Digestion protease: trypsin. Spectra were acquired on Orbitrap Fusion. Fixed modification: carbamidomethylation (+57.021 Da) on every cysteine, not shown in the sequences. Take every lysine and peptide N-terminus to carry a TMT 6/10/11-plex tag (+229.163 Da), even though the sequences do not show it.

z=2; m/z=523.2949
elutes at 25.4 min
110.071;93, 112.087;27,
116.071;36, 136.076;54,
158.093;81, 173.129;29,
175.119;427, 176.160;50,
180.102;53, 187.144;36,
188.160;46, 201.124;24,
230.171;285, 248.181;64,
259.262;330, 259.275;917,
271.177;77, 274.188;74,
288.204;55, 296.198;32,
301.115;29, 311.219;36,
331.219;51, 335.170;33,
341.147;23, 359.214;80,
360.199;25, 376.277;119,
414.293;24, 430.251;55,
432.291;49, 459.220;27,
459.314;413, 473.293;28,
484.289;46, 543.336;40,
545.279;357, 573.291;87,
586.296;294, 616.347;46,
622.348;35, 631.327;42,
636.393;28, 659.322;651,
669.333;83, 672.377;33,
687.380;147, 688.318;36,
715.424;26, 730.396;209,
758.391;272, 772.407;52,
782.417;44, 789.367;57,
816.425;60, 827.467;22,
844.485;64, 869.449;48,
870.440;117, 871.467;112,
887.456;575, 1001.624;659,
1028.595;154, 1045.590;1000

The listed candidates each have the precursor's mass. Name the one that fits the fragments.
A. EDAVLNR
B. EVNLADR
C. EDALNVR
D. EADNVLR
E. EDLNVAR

It's D: EADNVLR. Match counts for b and y ions: 5 for A, 4 for B, 7 for C, 10 for D and 4 for E.

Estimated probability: 0.98
Identified fragments: 1045.590 -> prec, 659.322 -> b4, 175.119 -> y1, 545.279 -> b3, 230.171 -> intact tag, 758.391 -> b5, 730.396 -> a5, 687.380 -> y6, 871.467 -> b6, 158.093 -> y1-NH3, 359.214 -> b1, 271.177 -> y2-NH3, 430.251 -> b2, 288.204 -> y2, 331.219 -> a1, 484.289 -> y4-NH3, 616.347 -> y5, 631.327 -> a4, 301.115 -> ADN internal, 112.087 -> immonium R-NH3